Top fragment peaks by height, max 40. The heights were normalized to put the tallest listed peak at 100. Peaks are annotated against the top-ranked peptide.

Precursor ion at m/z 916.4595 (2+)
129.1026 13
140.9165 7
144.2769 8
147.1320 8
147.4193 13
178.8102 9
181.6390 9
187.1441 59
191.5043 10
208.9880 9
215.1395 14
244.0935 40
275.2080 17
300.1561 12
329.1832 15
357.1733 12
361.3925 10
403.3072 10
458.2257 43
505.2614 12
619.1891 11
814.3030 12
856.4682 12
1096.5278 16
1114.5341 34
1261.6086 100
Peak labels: y2 +KK (275.2080) | y4 +N(+0.98)D (505.2614) | y9 (1114.5341) | y10 +F (1261.6086) | b2 +TL (215.1395) | b3 +N (329.1832) | b4 +E (458.2257) | y1-H2O (129.1026) | y9-H2O (1096.5278) | a2 (187.1441) | int(NE) (244.0935)
Top hit: TLNEIFEETHLN(+0.98)DKK 95%
Modifications: deamidation on N12; Elemental formula: C80H126N20O29; Precursor mass error: +2.4 ppm; Cleavages seen: 7 of 14; Organism: Trichoplusia ni; Precursor neutral mass: 1830.904 Da; Residues whose order the peaks leave open: T1-L2, E7-L11, N12-D13

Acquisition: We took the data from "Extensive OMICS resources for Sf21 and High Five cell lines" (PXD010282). Species listed for the study: Spodoptera frugiperda and Trichoplusia ni. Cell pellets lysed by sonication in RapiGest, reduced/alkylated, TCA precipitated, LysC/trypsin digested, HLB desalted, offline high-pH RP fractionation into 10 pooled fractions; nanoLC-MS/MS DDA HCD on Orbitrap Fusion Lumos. The sample: strain: High Five; material: cells; extract: tryptic peptides, high pH reversed-phase prefractionated; method: MaxQuant Andromeda peak list, HCD FTMS. Digest: trypsin. Multiply charged fragments may be listed at their singly charged m/z, since the data were charge-deconvoluted.